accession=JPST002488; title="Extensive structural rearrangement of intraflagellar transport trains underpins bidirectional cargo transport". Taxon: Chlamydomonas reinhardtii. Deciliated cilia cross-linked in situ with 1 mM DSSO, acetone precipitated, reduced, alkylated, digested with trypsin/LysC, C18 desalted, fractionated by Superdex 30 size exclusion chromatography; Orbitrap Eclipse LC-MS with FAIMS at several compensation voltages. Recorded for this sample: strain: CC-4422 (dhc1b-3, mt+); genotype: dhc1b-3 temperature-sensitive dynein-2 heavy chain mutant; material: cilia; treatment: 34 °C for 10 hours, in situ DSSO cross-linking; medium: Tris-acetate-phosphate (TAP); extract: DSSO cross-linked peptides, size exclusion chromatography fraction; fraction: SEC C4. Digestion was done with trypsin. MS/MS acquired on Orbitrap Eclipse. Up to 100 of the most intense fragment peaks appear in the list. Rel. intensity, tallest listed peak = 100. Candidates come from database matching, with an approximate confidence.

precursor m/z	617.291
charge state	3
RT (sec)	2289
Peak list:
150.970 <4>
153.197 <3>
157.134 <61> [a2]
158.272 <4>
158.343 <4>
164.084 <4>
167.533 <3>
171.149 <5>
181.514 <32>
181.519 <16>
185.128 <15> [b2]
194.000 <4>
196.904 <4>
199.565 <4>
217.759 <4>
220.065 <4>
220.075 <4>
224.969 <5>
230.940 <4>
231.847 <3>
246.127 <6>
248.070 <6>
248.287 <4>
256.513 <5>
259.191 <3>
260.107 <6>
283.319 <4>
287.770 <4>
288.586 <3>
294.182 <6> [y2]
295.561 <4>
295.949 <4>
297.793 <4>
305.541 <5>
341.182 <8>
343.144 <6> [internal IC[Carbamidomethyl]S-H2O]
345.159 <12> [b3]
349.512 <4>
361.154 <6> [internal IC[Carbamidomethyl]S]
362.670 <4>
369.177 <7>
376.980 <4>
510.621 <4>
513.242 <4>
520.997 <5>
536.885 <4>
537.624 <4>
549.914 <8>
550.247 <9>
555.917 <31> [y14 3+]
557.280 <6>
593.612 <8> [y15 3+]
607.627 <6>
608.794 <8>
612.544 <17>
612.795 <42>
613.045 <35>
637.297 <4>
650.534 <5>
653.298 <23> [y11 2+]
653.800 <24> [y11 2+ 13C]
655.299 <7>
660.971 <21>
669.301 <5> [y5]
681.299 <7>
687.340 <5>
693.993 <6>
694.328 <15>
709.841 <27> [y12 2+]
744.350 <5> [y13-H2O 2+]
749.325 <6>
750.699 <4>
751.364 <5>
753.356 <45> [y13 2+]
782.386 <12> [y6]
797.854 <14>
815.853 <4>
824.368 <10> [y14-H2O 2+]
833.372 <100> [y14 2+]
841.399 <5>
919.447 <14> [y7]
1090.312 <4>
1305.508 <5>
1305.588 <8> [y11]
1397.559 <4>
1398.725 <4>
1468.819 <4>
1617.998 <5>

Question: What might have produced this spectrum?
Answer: AIC[Carbamidomethyl]SLGEEAHLNTC[Carbamidomethyl]FK (prob. 99%)